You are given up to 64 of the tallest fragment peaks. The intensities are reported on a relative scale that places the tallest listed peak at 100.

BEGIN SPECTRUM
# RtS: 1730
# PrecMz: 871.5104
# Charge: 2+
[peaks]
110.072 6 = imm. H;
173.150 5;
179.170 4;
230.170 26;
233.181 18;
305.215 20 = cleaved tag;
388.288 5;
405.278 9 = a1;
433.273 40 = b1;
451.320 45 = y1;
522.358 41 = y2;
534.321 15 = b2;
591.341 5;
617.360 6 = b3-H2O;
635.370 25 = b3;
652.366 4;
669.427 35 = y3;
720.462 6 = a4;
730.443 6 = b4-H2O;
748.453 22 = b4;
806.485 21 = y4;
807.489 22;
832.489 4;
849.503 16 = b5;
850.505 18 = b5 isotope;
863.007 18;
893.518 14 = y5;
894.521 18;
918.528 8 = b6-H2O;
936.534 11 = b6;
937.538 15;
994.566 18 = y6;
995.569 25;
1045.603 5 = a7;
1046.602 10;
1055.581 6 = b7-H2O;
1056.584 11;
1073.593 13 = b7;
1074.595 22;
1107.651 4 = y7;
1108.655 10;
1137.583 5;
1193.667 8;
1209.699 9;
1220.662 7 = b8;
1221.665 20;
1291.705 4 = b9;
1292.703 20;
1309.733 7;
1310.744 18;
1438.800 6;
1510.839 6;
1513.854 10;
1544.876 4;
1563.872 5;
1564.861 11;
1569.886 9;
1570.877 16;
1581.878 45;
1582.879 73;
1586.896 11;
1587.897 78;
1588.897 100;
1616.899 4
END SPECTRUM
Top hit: (tmtpro)-QTTITSHFAK(tmtpro), probability 99%
Modifications: a TMTpro tag on the N-terminus and a TMTpro tag on K10
Theoretical neutral mass: 1741.0020 Da
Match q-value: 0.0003
Source protein: DNA (cytosine-5)-methyltransferase 1 (DNMT1, P26358)
Protein positions: 164-173
Taxon: Homo sapiens
Neutral mass: 1741.006 Da
Order taken from the database: none

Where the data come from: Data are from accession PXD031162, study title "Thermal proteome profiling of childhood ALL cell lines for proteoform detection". Sample: Homo sapiens. Recorded for this sample: material: cells; health: childhood B cell precursor acute lymphoblastic leukemia; extract: soluble protein after heat treatment; fraction: 57. The protease used was trypsin. Recorded with HCD fragmentation (instrument: Q Exactive HF).